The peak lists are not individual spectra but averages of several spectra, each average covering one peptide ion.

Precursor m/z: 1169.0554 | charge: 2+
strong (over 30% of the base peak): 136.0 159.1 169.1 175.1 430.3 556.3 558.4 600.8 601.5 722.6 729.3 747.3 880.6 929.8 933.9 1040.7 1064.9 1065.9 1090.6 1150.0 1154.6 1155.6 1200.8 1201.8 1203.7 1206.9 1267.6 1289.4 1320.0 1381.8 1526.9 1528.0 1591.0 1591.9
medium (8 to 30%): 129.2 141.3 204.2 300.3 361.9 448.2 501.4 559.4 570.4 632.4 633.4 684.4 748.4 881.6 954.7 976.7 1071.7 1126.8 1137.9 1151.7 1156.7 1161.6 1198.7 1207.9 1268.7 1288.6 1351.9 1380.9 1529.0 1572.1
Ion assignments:
| m/z | ion |
|---|---|
| 175.1 | y1 +R |
| 430.3 | y4 +GVV |
| 558.4 | y5 +Q |
| 1040.7 | y9 |
| 1154.6 | y10 +N |
| 1267.6 | y11 +L |
| 1380.9 | y12 +L |
| 1591.0 | y14 +PL |
| 169.1 | b2 +PA |
| 300.3 | b3 +M |
| 501.4 | b6 +SGG |
| 632.4 | b7 +M |
| 747.3 | b8 +D |
| 729.3 | b8-18 |
| 141.3 | a2 |
| 136.0 | Imm-Y |
| 559.4 | y5 M+1 |
| 748.4 | b8 M+1 |
| 1155.6 | y10 M+1 |
| 1268.7 | y11 M+1 |
| 1591.9 | y14 M+1 |
Rank 1: PAMSGGMDPLLLNGM(+15.99)YDQGVVR [very high]
PTMs: oxidation on M15
Elemental formula: C99H161N27O32S3
Monoisotopic mass: 2336.0963 Da
Explained intensity: 35%
Stretches of unproven order: P1-A2, S4-G6, P9-L10, G14-D17, G19-V21

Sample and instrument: Sample origin: Zea mays. Fragment ions were generated by HCD. MS2 resolution: low (0.5 m/z tolerance).